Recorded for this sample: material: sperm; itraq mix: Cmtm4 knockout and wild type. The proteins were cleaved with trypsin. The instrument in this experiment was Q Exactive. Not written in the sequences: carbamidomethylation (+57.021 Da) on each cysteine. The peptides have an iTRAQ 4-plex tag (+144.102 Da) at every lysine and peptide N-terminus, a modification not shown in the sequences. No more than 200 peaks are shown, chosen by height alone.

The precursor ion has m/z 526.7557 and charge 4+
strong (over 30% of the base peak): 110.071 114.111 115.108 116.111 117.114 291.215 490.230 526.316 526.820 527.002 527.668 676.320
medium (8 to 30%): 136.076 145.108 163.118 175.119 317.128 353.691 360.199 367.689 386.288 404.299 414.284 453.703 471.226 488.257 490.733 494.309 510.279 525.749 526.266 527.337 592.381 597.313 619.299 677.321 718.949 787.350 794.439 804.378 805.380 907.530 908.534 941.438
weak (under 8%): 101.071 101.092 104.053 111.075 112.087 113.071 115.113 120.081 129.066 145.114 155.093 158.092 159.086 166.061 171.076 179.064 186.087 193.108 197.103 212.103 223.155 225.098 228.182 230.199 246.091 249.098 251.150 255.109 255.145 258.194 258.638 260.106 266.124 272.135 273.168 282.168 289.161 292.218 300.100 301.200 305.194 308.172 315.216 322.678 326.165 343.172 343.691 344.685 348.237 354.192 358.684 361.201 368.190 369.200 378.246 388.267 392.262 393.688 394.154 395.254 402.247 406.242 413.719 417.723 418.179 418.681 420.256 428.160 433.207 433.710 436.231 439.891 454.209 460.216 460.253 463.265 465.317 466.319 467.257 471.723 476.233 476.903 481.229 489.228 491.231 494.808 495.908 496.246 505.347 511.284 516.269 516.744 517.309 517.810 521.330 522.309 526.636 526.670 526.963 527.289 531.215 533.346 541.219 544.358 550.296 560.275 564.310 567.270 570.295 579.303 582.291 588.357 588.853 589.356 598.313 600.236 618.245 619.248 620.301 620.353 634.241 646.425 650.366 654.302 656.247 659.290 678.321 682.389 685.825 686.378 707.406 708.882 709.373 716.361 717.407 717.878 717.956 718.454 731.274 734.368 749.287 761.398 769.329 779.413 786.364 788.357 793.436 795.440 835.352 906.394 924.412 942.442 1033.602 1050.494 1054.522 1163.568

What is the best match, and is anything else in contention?
1. HLN(deam)SHMNALHQGMQANR | confident

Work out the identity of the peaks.
110.071 imm. H, 116.111 tag reporter, 117.114 tag reporter, 115.108 tag reporter, 114.111 tag reporter, 676.320 y6, 490.230 b7++, 804.378 y7, 175.119 y1, 145.108 tag ion, 510.279 b3, 677.321 y6 13C, 787.350 y7-NH3, 471.226 y8++, 490.733 b7++ 13C, 941.438 y8, 488.257 y4, 367.689 b5++, 619.299 y5, 317.128 int MNA, 360.199 y3, 597.313 b4, 805.380 y7 13C, 223.155 int LH-CO, 225.098 int SH, 282.168 b1, 101.071 imm. Q, 158.092 y1-NH3, 251.150 int LH, 579.303 b4-H2O, 734.368 b5, 433.207 b6++, 788.357 y7-NH3 13C, 186.087 int NA, 266.124 int HQ, 942.442 y8 13C, 104.053 imm. M, 659.290 y6-NH3, 246.091 int MN, 111.075 imm. H 13C, 1050.494 b8, 272.135 y2-NH3, 289.161 y2, 368.190 b5++ 13C, 395.254 b2, 678.321 y6 13C2, 1163.568 b9, 358.684 b5-H2O++, 491.231 b7++ 13C2, 495.908 b12+++, 343.172 y3-NH3, 620.301 y5 13C, 115.113 tag reporter, 924.412 y8-NH3, 582.291 b9++, 197.103 int SH-CO, 685.825 y12++, 481.229 b7-H2O++, 511.284 b3 13C, 436.231 int NALH, 516.744 b8-H2O++, 1054.522 y9, 471.723 y8++ 13C, 260.106 int MQ, 598.313 b4 13C, 361.201 y3 13C, 716.361 b5-H2O, 496.246 b12+++ 13C, 433.710 b6++ 13C, 112.087 imm. R-NH3, 476.903 b11+++

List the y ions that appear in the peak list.
y1, y2, y3, y4, y5, y6, y7, y8, y9 and y12.

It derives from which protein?
Glucose-6-phosphate 1-dehydrogenase X (G6pdx, Q00612), residues 120 to 136.

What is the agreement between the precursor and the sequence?
The expected m/z is 526.7566, making the error -1.7 ppm.